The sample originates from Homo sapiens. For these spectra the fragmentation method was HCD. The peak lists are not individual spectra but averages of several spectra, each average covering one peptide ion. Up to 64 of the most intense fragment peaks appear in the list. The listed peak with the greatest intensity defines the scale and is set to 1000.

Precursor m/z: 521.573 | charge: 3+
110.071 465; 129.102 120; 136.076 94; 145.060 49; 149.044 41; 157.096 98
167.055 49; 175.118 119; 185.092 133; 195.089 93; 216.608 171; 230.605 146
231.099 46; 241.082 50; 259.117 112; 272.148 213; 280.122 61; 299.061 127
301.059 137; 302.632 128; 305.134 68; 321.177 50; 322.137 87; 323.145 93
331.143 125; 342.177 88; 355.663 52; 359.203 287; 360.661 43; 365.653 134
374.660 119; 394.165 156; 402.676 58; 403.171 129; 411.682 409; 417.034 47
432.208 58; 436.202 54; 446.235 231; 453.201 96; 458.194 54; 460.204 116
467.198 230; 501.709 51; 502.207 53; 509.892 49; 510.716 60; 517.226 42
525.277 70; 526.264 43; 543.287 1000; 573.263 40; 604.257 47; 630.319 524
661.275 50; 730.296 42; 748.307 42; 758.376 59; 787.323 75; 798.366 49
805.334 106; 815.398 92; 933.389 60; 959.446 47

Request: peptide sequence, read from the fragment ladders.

Precursor (3+) at m/z 521.573: neutral mass 1561.697 Da.

Start at 19.018 (water plus a proton) and follow the y series from the C-terminus:
y1 175.118: +156.100 = R
y3 359.203: +184.085 = a gap consistent with P + S
y4 446.235: +87.032 = S
y5 543.287: +97.052 = P
y6 630.319: +87.032 = S
y7 758.376: +128.057 = Q
y8 815.398: +57.022 = G
y10 959.446: +144.048 = a gap consistent with G + S
Gap between the last y ion and the whole peptide (MH+): 603.26 = a stretch that the mass alone does not identify

b series from the N-terminal end, starting value H+ (1.007):
b2 195.089: +194.082 = a gap consistent with G + H
b3 323.145: +128.056 = Q
b4 460.204: +137.059 = H
b5 517.226: +57.022 = G
b6 604.257: +87.031 = S
b7 661.275: +57.018 = G
b8 748.307: +87.032 = S
b9 805.334: +57.027 = G
b10 933.389: +128.055 = Q

From these steps alone: [194.082 Da]QHGSGSGQSPS[184.085 Da]R.

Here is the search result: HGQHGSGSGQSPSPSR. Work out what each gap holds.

HG weighs 194.080, for the gap of 194.082.
PS weighs 184.085, for the gap of 184.085.
The whole peptide comes to 1561.698 Da, against 1561.697 measured.

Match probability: 99%
Fragment assignments: 110.071: immonium H, 145.060: int(GS), 157.096: int(SP-CO), 175.118: y1, 185.092: int(SP), 195.089: b2, 230.605: b4++, 259.117: b5++, 272.148: y5++, 302.632: b6++, 305.134: b3-H2O, 322.137: b7-H2O++, 323.145: b3, 331.143: b7++, 342.177: y3-NH3, 359.203: y3, 365.653: b8-H2O++, 374.660: b8++, 394.165: b9-H2O++, 403.171: b9++, 432.208: a4, 446.235: y4, 458.194: b10-H2O++, 460.204: b4, 467.198: b10++, 501.709: b11-H2O++, 502.207: b11-NH3++, 510.716: b11++, 517.226: b5, 525.277: y5-H2O, 526.264: y5-NH3, 543.287: y5, 604.257: b6, 630.319: y6, 661.275: b7, 730.296: b8-H2O, 748.307: b8, 758.376: y7, 787.323: b9-H2O, 798.366: y8-NH3, 805.334: b9, 815.398: y8, 933.389: b10, 959.446: y10